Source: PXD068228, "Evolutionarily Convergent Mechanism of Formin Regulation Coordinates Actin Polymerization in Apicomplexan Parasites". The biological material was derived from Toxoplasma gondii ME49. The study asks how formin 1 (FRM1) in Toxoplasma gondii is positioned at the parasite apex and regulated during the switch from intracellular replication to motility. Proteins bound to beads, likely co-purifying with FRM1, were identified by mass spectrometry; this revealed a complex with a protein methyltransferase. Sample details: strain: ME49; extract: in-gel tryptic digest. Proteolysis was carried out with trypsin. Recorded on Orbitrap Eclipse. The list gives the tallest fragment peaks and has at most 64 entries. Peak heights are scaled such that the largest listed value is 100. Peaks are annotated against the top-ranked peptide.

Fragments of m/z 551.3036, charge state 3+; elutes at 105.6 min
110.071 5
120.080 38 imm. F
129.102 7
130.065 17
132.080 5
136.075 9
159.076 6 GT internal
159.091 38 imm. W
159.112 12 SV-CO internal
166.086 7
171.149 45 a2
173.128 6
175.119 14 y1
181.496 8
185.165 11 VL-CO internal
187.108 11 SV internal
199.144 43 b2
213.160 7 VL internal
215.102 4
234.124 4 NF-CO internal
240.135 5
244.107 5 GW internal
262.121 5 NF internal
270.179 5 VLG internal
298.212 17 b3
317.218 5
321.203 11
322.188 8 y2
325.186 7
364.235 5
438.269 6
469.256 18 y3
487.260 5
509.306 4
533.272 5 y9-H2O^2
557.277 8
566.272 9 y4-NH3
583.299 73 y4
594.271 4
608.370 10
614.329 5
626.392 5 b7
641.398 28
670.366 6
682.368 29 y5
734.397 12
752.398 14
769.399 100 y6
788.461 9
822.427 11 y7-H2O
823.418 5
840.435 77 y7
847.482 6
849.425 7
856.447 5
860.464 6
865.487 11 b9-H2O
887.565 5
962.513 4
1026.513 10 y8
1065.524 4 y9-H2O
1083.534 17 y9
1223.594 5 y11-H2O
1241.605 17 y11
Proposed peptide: VVVLGTGWASVNFFR
Assignment confidence: 99%
Also possible: none
Modifications: none | Calculated mass: 1650.8882 Da | Error: +0.5 ppm | Explained intensity: 72% | Bond coverage: 12 of 14 | Protein's organism: Toxoplasma gondii
Further peaks fit a co-eluting peptide: HILPFGSLFPGGILGK [z=3] - 317.218 [y3] | 364.235 [b3] | 641.398 [y7] | 788.461 [y8]